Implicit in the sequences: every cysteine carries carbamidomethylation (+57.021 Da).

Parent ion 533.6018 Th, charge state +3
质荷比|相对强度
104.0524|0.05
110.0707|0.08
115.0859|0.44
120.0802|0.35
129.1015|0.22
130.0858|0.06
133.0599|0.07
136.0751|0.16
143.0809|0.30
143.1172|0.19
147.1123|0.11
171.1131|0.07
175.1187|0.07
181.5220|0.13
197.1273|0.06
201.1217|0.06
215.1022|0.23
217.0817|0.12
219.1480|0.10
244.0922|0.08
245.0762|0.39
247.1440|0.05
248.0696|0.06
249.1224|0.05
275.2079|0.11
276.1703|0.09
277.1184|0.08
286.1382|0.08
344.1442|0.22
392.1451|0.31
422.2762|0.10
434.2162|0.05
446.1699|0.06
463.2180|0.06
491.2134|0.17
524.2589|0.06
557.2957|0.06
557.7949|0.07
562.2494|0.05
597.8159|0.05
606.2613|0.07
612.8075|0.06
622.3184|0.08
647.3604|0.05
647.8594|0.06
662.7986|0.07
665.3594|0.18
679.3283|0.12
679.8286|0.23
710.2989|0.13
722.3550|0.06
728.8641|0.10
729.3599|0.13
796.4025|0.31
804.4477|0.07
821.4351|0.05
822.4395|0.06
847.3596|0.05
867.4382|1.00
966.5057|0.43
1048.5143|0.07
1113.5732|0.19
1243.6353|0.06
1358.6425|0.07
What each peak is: [(147.1123, "y1"), (275.2079, "y2"), (422.2762, "y3"), (665.3594, "y5"), (796.4025, "y6"), (867.4382, "y7"), (434.2162, "y7 2+"), (966.5057, "y8"), (1113.5732, "y9"), (557.2957, "y9 2+"), (679.3283, "y11 2+"), (728.8641, "y12 2+"), (143.0809, "b2"), (129.1015, "y1-H2O"), (130.0858, "y1-NH3"), (612.8075, "y10-H2O 2+"), (115.0859, "a2"), (143.1172, "int(AV-CO)"), (171.1131, "int(AV)"), (215.1022, "int(VD)"), (217.0817, "int(DE-CO)"), (219.1480, "int(FV-CO)"), (244.0922, "int(NE)"), (245.0762, "int(DE)"), (247.1440, "int(FV)"), (249.1224, "int(EF-CO)"), (276.1703, "int(FK)"), (277.1184, "int(EF)"), (286.1382, "int(AVD)"), (344.1442, "int(VDE)"), (392.1451, "int(DEF)"), (446.1699, "int(AMNE)"), (491.2134, "int(VDEF)"), (104.0524, "Imm-M"), (120.0802, "Imm-F"), (557.7949, "y9 2+ 13C"), (729.3599, "y12 2+ 13C")]
Suggested sequence: AAVDEFVAMNEFKK (confident)
Modified residues: none
Molecular formula: C72H111N17O22S
Precursor mass error: +1.6 ppm
Share of listed intensity explained: 76%
Neutral mass: 1597.784 Da
Order not fixed by the main ion series: D4-E5, N10-E11

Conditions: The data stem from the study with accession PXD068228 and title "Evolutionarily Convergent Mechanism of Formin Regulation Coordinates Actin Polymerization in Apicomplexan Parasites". Source species: Toxoplasma gondii ME49. Proteolysis was carried out with trypsin. Data were collected on Orbitrap Eclipse.